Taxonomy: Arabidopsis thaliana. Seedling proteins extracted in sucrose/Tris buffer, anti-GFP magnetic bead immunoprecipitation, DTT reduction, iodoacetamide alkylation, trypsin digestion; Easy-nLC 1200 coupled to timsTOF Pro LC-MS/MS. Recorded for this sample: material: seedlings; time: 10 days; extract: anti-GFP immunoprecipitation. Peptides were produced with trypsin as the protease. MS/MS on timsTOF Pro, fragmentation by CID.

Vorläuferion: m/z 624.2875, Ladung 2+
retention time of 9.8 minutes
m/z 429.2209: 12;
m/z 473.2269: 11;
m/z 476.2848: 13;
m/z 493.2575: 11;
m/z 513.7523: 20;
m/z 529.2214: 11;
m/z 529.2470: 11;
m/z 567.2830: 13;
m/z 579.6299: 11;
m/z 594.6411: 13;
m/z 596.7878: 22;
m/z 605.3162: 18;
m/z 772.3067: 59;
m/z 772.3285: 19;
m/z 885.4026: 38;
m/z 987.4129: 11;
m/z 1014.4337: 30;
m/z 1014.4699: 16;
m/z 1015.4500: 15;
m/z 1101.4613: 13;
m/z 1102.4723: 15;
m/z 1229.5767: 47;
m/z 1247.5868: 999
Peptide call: GGPC(+57.02)RDELESK (0.90)
Explained intensity: 9% | Cleavages seen: 4 of 10 | Measured neutral mass: 1246.560 Da
Labelled peaks:
mz,ion
772.3067,b7
1014.4337,b9
605.3162,y5
1102.4723,b10 isotope
1101.4613,b10